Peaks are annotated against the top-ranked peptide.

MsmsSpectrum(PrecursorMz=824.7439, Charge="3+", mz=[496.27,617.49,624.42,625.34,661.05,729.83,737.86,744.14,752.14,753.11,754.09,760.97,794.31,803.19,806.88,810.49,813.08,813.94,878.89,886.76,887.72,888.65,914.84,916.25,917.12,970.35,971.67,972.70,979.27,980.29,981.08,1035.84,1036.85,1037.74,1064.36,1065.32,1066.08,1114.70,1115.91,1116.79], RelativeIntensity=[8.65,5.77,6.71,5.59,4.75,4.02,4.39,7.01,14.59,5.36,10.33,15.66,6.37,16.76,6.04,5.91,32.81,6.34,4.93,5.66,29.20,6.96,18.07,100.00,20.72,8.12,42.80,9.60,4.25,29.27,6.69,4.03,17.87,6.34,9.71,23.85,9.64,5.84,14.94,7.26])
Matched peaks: 496.27 [b6-18], 617.49 [y12^2+], 624.42 [b7-18], 661.05 [y13^2+], 754.09 [y15^2+], 810.49 [y16^2+], 887.72 [y18^2+], 914.84 [b20^2+], 916.25 [y19^2+], 980.29 [y20^2+], 1036.85 [y21^2+], 1065.32 [y22^2+], 1115.91 [y23^2+]
Candidates: {"GGQTGLQGPGLSVSGPQGHLESESGK(+8)": 0.90}
Elemental formula: C96[13C]6H166N30[15N]2O39 | Error: -1.3 ppm | Explained intensity: 50% | Bond coverage: 11 of 25 | Protein match: AHNAK nucleoprotein (Ahnak, E9Q616) | Precursor neutral mass: 2471.210 Da

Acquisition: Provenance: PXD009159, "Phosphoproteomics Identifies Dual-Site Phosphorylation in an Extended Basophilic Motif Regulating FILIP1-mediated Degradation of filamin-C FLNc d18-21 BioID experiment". The sample derives from Mus musculus. Recorded for this sample: strain: C2; material: myotubes; treatment: electrical pulse stimulation 4 h; time: differentiation day 4; extract: streptavidin pull-down of biotinylated proteins; mixed conditions: BirA* control, BirA*-FLNc d18-21 with biotin, BirA*-FLNc d18-21 without biotin. The peptides result from digestion with trypsin. For these measurements the instrument was LTQ Orbitrap Elite. Fragment m/z values are accurate only to about 0.5.